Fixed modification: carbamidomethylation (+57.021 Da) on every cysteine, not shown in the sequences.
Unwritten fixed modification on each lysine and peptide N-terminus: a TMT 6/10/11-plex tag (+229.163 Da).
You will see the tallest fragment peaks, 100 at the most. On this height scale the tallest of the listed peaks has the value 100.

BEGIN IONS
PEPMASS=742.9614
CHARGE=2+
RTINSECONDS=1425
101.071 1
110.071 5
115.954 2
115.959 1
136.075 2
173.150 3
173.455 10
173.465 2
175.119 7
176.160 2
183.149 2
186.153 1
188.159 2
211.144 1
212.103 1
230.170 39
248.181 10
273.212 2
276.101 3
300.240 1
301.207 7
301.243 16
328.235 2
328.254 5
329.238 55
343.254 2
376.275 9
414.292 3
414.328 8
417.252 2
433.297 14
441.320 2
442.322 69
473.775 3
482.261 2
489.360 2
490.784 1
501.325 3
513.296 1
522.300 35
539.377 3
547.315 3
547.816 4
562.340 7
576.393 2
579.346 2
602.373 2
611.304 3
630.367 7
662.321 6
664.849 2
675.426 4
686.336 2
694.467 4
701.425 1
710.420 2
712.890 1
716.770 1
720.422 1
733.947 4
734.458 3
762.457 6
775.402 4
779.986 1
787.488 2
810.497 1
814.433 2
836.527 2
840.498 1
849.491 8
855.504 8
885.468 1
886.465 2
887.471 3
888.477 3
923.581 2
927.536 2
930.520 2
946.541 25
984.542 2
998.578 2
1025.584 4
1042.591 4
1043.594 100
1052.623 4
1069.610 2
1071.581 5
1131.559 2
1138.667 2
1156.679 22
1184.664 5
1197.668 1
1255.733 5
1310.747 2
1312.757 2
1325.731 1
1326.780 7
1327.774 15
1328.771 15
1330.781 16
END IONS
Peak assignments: 183.149 is internal-LP-CO, 211.144 is internal-LP, 230.170 is intact tag, 301.243 is a1, 329.238 is b1, 376.275 is y1, 414.328 is a2, 433.297 is y2, 442.322 is b2, 473.775 is y7++, 482.261 is internal-PPSSL, 513.296 is y8-H2O++, 522.300 is y8++, 539.377 is b3, 562.340 is y3, 611.304 is internal-PPSSLE, 675.426 is y4, 733.947 is precursor-H2O++, 762.457 is y5, 810.497 is b6, 849.491 is y6, 923.581 is b7, 946.541 is y7, 1025.584 is y8-H2O, 1043.594 is y8, 1052.623 is b8, 1138.667 is y9-H2O, 1156.679 is y9
Suggested sequence: VLPPSSLEGK, 99%
Modified residues: only the fixed ones
Elemental formula: C62[13C]8H119N13[15N]2O19
Calculated monoisotopic mass: 1483.9016 Da
Error: +4.5 ppm
Share of listed intensity explained: 64%
Bond coverage: 9 of 9
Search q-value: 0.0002

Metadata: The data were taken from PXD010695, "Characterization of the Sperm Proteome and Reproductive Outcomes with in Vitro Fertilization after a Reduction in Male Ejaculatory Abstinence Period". The sample comes from Homo sapiens. Experimental condition: material: sperm from semen; clinical group: normal. The digest was prepared with trypsin. Instrument: Orbitrap Fusion, HCD.